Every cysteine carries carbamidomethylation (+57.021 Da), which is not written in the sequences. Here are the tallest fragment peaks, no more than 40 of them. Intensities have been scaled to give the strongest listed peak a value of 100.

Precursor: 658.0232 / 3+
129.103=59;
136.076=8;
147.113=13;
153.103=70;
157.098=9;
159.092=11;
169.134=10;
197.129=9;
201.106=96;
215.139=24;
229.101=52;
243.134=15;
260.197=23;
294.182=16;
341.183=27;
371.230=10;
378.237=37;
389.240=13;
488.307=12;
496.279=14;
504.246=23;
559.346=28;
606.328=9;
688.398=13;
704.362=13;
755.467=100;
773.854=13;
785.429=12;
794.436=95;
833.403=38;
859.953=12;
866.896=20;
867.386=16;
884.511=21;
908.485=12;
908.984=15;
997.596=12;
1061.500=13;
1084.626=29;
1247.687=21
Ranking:
* GVPMPDKYSLEPVAVELK (very high, 99%)
Molecular formula: C90H146N20O27S; Calculated monoisotopic mass: 1971.0387 Da; Error: +4.6 ppm; Bond coverage: 14 of 17; Protein: Phosphoglycerate kinase 1 (PGK1, P00558); Residues: 69-86; Order taken from the database: G1-V2, P5-D6, P12-V13
Peak annotations: y1 (147.113), y2 (260.197), y3 (389.240), y4 (488.307), y5 (559.346), y7 (755.467), y7^2+ (378.237), y8 (884.511), y9 (997.596), y10 (1084.626), y11 (1247.687), y12^2+ (688.398), y14^2+ (794.436), y15^2+ (859.953), y16^2+ (908.485), b2 (157.098), y3-18 (371.230), y14-18^2+ (785.429), a2 (129.103), internal VP-28 (169.134), internal VP (197.129), internal PM-28 (201.106), internal LE-28 (215.139), internal PM (229.101), internal LE (243.134), internal PDK (341.183), internal PVAVE (496.279), internal PDKY (504.246), internal PDKYSL (704.362), immonium Y (136.076), y16^2+ M+1 (908.984)

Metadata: The sample was prepared from Homo sapiens. Ions fragmented via HCD.